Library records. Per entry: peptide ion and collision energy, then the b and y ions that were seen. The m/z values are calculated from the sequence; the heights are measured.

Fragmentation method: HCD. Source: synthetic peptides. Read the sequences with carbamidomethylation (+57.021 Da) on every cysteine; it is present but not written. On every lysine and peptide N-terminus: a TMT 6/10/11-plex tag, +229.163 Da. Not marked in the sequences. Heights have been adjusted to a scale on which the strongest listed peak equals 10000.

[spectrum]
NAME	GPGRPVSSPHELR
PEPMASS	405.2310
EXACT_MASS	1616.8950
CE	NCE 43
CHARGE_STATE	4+
Mass  Abund  Ion
175.119  8799  y1
277.656  3201  y4^2
287.192  4500  b1
288.203  10000  y2
299.187  4500  b4^2
326.182  1300  y5^2
347.714  1100  b5^2
384.244  800  b2
397.248  2600  b6^2
401.226  500  b10^3
417.246  7100  y3
440.764  3401  b7^2
441.266  4900  b3
484.280  5801  b8^2
554.305  4600  y4
597.367  500  b4
651.357  2200  y5
738.389  700  y6
825.421  1400  y7
1021.543  500  y9

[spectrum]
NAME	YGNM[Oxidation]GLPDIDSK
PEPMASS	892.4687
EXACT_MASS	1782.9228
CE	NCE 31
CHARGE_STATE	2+
Mass  Abund  Ion
376.276  1600  y1
393.234  1899  b1
450.255  600  b2
463.308  10000  y2
564.298  1400  b3
578.335  1500  y3
691.419  4399  y4
711.333  500  b4
768.355  600  b5
806.446  200  y5
881.439  3201  b6
903.498  7700  y6
1016.583  500  y7
1073.604  1600  y8
1093.519  2000  b8
1220.639  300  y9
1321.630  2900  b10
1391.704  500  y11

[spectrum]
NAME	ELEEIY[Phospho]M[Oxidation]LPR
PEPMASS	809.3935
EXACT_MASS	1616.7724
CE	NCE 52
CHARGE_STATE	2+
Mass  Abund  Ion
175.119  6499  y1
272.172  5801  y2
359.213  10000  b1
385.256  1100  y3
472.297  4099  b2
601.339  6899  b3
730.382  7598  b4
843.466  1300  b5
1086.496  200  b6

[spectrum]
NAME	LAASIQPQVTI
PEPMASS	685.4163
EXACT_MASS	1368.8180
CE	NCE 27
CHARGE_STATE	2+
Mass  Abund  Ion
233.150  1100  y2
332.218  200  y3
414.291  100  b2
485.328  200  b3
557.329  2200  y5
572.361  1000  b4
685.445  3101  b5
813.503  10000  b6
1038.615  800  b8
1137.683  600  b9

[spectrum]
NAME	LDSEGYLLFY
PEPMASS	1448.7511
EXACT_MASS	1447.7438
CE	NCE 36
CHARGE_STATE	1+
Mass  Abund  Ion
329.150  100  y2
343.254  1600  b1
458.281  5498  b2
545.313  1600  b3
674.356  3501  b4
731.377  7998  b5
894.441  10000  b6
1007.525  4600  b7
1120.609  1500  b8
1267.677  100  b9

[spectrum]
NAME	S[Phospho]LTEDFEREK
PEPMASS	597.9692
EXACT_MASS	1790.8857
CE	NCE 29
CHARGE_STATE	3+
Mass  Abund  Ion
331.213  1500  y3^2
376.276  1100  y1
395.735  200  y4^2
397.169  800  b1
469.269  10000  y5^2
505.318  900  y2
526.782  2200  y6^2
591.304  500  y7^2
641.827  600  y8^2
644.295  100  b8^2
698.370  1400  y9^2
708.816  100  b9^2
740.343  300  b4
855.370  1400  b5
1002.438  100  b6

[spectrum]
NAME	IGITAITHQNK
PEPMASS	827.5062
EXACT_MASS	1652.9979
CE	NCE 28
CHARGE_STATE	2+
Mass  Abund  Ion
343.254  7402  b1
376.276  3899  y1
400.276  3201  b2
490.319  4800  y2
513.360  8301  b3
614.407  4500  b4
618.377  5801  y3
656.383  3601  y10^2
685.445  5898  b5
755.436  7202  y4
798.529  10000  b6
856.484  9702  y5
899.576  5498  b7
969.568  3601  y6
1036.635  2700  b8
1040.605  4099  y7
1141.653  6699  y8
1164.694  1700  b9
1254.737  1300  y9
1278.737  1700  b10
1311.758  6899  y10

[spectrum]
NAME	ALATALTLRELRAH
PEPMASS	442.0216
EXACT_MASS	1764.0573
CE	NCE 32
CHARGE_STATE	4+
Mass  Abund  Ion
156.077  900  y1
227.114  300  y2
248.653  800  y4^2
301.207  3501  b1
332.530  200  y8^3
370.224  700  y9^3
383.215  200  y3
393.903  200  y10^3
414.291  8301  b2
447.767  1100  y7^2
485.328  7598  b3
496.299  500  y4
498.291  7998  y8^2
513.658  200  b12^3
537.337  600  b13^3
554.833  10000  y9^2
570.869  100  b9^2
586.376  2700  b4
590.352  9302  y10^2
625.342  400  y5
635.390  300  b10^2
640.875  4399  y11^2
657.413  1400  b5
676.394  600  y12^2

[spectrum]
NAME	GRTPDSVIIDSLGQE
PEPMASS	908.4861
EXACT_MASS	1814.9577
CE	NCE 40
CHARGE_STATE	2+
Mass  Abund  Ion
148.060  400  y1
276.119  400  y2
287.192  300  b1
333.140  400  y3
443.293  900  b2
471.764  3601  b7^2
528.306  5698  b8^2
544.340  200  b3
584.848  1700  b9^2
641.393  100  b4
642.361  10000  b10^2
685.878  2200  b11^2
742.420  200  b12^2
756.420  3000  b5
770.930  300  b13^2
843.452  800  b6
942.521  1600  b7
1055.605  1100  b8
1168.689  200  b9
1283.716  1300  b10
1370.748  200  b11